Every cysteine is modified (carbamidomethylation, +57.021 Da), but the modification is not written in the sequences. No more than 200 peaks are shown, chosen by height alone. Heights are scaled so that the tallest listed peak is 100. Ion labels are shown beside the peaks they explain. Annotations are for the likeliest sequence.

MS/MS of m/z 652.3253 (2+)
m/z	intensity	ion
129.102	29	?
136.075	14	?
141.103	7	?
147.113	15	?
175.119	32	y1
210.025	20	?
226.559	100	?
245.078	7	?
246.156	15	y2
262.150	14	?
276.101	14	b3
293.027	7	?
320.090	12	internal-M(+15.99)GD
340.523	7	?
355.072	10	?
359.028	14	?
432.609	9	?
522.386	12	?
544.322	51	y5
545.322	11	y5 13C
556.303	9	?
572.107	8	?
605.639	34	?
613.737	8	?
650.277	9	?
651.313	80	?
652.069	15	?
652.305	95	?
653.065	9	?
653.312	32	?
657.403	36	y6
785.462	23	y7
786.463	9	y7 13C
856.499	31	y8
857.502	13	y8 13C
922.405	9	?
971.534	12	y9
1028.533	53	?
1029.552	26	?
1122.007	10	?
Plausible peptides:
1) GAM(+15.99)GDAQIGLQAR - very strong
PTMs: oxidation on M3
Monoisotopic mass: 1302.6350 Da
Error: +0.8 ppm
Intensity explained: 28%
Bonds covered: 8 of 12
Species: Fervidobacterium pennivorans
Cleavage: one end was not made by the enzyme

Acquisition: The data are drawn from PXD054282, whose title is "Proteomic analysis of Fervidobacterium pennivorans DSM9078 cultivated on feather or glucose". Species of origin: Fervidobacterium pennivorans DSM 9078. Experimental condition: strain: DSM 9078; genome: CP003260. Proteolysis: trypsin. The instrument was Orbitrap Exploris 480.